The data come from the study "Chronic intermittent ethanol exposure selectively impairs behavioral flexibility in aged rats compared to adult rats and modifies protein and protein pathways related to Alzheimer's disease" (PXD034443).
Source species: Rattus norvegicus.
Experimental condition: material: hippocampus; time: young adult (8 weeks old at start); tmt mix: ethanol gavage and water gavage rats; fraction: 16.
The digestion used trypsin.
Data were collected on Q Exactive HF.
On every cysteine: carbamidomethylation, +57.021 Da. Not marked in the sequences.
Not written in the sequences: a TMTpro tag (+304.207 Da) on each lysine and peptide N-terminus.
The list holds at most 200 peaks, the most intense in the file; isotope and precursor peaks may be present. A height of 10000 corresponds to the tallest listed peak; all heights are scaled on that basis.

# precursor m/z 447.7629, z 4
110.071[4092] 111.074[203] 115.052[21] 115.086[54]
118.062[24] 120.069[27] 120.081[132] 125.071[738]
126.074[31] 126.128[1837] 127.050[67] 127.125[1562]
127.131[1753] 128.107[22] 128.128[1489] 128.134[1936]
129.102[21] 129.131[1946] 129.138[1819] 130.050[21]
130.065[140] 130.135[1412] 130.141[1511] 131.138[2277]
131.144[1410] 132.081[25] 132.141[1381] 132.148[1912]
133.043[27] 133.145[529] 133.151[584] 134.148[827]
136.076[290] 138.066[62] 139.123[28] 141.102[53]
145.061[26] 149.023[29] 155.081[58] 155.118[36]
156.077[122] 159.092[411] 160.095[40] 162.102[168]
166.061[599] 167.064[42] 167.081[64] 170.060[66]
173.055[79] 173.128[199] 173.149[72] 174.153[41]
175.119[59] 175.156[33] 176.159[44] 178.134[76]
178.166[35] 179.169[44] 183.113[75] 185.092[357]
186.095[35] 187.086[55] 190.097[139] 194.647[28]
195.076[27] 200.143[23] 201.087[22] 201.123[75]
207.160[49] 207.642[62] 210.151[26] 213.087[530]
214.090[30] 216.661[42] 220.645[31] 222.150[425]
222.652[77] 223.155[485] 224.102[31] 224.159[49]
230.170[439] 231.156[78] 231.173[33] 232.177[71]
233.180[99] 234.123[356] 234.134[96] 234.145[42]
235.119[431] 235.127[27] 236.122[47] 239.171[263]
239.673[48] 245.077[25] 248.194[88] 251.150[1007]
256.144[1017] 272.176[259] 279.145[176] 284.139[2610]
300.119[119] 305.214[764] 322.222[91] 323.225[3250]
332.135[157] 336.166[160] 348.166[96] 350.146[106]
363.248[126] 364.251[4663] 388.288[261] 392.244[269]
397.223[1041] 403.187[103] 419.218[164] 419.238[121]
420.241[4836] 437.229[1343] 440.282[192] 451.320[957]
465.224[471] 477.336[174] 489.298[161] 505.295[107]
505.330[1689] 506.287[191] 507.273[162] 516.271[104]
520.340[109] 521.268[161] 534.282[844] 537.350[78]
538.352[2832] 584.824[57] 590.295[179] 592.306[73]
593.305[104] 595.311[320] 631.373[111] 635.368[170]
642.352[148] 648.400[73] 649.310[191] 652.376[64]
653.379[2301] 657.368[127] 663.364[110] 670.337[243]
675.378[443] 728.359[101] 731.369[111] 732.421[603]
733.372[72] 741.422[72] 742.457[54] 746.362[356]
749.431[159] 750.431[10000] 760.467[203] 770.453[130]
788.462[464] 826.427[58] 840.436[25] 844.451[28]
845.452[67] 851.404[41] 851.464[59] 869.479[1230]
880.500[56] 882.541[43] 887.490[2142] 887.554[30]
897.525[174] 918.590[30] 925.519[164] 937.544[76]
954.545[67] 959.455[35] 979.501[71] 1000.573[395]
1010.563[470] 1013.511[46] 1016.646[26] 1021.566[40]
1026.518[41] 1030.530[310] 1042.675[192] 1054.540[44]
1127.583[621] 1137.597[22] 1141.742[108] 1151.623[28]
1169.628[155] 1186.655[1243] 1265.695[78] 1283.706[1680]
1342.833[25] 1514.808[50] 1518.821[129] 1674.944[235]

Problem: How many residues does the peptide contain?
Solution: The peptide has 10 residues.

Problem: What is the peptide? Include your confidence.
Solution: LSPWIHPDSK
Conf.: 99%

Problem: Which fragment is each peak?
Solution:
110.071  H immonium
111.074  H immonium M+1
126.128  reporter ion
127.125  reporter ion
127.131  reporter ion
128.128  reporter ion
128.134  reporter ion
129.131  reporter ion
129.138  reporter ion
130.135  reporter ion
130.141  reporter ion
131.138  reporter ion
131.144  reporter ion
132.141  reporter ion
132.148  reporter ion
133.145  reporter ion
133.151  reporter ion
134.148  reporter ion
159.092  W immonium
160.095  W immonium M+1
167.081  internal-SP-H2O
185.092  internal-SP
186.095  internal-SP M+1
213.087  internal-PD
214.090  internal-PD M+1
223.155  internal-IH-CO
224.159  internal-IH-CO M+1
235.119  internal-HP
236.122  internal-HP M+1
251.150  internal-IH
256.144  internal-PW-CO
284.139  internal-PW
300.119  internal-PDS
305.214  cleaved tag
350.146  internal-HPD
397.223  internal-PWI
437.229  internal-WIH
451.320  y1
477.336  a2
505.330  b2
520.340  y2-H2O
534.282  internal-PWIH
538.352  y2
584.824  y7-H2O(2+)
635.368  y3-H2O
642.352  y8(2+)
653.379  y3
732.421  y4-H2O
746.362  internal-PWIHPD
750.431  y4
760.467  a4
770.453  b4-H2O
788.462  b4
869.479  y5-H2O
887.490  y5
1000.573  y6
1169.628  y7-NH3
1186.655  y7
1265.695  y8-H2O
1283.706  y8

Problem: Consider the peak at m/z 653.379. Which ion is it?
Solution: What appears at m/z 653.379 is y3, namely the last 3 residues (DSK), charge 1+.